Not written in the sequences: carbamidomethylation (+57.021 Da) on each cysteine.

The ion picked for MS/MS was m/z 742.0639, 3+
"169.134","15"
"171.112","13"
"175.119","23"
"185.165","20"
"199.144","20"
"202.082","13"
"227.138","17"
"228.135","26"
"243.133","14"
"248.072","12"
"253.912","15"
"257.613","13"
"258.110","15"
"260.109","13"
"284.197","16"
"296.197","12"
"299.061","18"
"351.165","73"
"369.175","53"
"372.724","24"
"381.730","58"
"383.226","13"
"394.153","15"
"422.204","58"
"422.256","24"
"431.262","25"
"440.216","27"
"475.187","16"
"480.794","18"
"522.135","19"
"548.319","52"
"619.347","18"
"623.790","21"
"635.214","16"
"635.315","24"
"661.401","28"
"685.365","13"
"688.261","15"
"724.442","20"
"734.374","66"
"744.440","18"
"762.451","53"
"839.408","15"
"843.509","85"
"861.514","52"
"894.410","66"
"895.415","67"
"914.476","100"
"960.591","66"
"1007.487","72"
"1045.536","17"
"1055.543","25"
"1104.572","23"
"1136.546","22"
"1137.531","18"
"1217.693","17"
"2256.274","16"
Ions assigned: 619.347 y5, 734.374 y6, 894.410 y7, 1007.487 y8, 1136.546 y9, 227.138 b2, 548.319 b5, 661.401 b6, 762.451 b7, 381.730 b7 2+, 861.514 b8, 431.262 b8 2+, 960.591 b9, 480.794 b9 2+, 1217.693 b11, 623.790 y10-H2O 2+, 744.440 b7-H2O, 372.724 b7-H2O 2+, 843.509 b8-H2O, 422.256 b8-H2O 2+, 199.144 a2, 228.135 internal VQ, 243.133 internal EL, 258.110 internal QE, 475.187 internal DMDL, 522.135 internal CDMD, 895.415 y7 iso1
Rank 1: (+26)-VTLAHLTVVQELCDMDLLK, likely

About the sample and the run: The sample was prepared from Nematostella vectensis. Digest: trypsin. These are HCD spectra acquired on Q Exactive.